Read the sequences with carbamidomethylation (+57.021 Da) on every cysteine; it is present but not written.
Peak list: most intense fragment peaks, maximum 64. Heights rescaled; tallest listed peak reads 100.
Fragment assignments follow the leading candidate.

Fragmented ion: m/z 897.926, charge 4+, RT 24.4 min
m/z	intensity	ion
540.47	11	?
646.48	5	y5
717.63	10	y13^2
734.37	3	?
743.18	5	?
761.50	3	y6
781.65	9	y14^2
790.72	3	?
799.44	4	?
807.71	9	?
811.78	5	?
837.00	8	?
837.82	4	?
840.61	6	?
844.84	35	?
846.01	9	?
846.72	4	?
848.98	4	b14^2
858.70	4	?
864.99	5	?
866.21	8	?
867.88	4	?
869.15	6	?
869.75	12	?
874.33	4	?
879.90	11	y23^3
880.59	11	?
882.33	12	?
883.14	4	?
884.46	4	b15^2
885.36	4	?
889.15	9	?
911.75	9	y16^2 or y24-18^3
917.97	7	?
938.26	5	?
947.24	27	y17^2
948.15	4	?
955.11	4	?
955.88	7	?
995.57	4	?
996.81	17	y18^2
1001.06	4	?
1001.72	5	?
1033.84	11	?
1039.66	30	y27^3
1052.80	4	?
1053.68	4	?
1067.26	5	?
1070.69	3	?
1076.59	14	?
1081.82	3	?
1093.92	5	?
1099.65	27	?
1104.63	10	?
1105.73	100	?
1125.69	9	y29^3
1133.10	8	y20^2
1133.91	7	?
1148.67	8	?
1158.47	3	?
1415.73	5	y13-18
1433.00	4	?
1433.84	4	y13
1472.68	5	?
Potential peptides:
- DVMQN[Deamidated]HLLQMLCLVAMEKPASTNSDDVRDEK, 0.35
- DVMQNHLLQ[Deamidated]MLCLVAMEKPASTNSDDVRDEK, 0.30
- DVMQ[Deamidated]NHLLQMLCLVAMEKPASTNSDDVRDEK, 0.25
Source protein: Glucose-6-phosphate 1-dehydrogenase (G6PD, P11413)
Protein's organism: Homo sapiens

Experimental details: The sample analysed here came from Homo sapiens. Sample conditions: strain: HEK293T; material: Flag-immunopurified G6PD from cells; genotype: G6PD site-specific acetyl-lysine K95; extract: in-gel trypsin digest of G6PD band. Proteolytic enzyme: trypsin. Instrument: LTQ Orbitrap; fragmentation: CID. Fragment m/z values are accurate only to about 0.5.